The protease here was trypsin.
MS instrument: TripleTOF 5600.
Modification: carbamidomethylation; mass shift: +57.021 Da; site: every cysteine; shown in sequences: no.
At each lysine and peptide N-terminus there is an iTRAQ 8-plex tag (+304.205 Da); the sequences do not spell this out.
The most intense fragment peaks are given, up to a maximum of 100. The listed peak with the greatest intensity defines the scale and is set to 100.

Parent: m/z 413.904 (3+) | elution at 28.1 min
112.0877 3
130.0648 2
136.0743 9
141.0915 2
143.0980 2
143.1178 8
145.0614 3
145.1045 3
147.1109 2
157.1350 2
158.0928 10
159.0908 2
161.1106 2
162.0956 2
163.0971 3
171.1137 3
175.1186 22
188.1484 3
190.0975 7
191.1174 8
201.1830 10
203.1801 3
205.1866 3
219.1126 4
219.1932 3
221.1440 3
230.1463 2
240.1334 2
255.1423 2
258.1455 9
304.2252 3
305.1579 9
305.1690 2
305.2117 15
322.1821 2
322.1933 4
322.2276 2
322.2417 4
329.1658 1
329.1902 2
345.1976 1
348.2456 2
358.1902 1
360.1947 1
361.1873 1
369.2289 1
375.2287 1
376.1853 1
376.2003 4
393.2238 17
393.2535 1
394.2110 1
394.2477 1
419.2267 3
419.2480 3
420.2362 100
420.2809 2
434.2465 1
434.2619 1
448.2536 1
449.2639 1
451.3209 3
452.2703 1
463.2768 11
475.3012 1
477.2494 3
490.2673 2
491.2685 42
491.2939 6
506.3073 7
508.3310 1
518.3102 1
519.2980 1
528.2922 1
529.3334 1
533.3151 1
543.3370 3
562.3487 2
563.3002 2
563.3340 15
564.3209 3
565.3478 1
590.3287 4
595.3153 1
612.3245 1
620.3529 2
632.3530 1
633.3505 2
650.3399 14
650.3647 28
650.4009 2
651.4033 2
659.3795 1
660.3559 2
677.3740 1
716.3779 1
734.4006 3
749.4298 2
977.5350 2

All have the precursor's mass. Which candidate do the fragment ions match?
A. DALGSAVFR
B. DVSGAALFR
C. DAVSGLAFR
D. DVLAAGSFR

C (DAVSGLAFR).

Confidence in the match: 99%
Ion assignments: 420.24 (b1), 491.27 (b2), 650.36 (y6), 175.12 (y1), 393.22 (y3), 305.21 (tag ion), 563.33 (y5), 463.28 (a2), 158.09 (y1-NH3), 258.15 (internal-AVS), 305.16 (y2-NH3), 191.12 (internal-AF-CO), 143.12 (internal-AV-CO), 506.31 (y4), 376.20 (y3-NH3), 219.11 (internal-AF), 171.11 (internal-AV), 112.09 (Imm-R-NH3), 734.40 (b5), 145.06 (internal-SG), 562.35 (a3), 620.35 (parent(2+)), 240.13 (internal-AVS-H2O), 322.18 (y2), 749.43 (y7), 716.38 (b5-H2O), 659.38 (b4-H2O), 677.37 (b4), 632.35 (y6-H2O)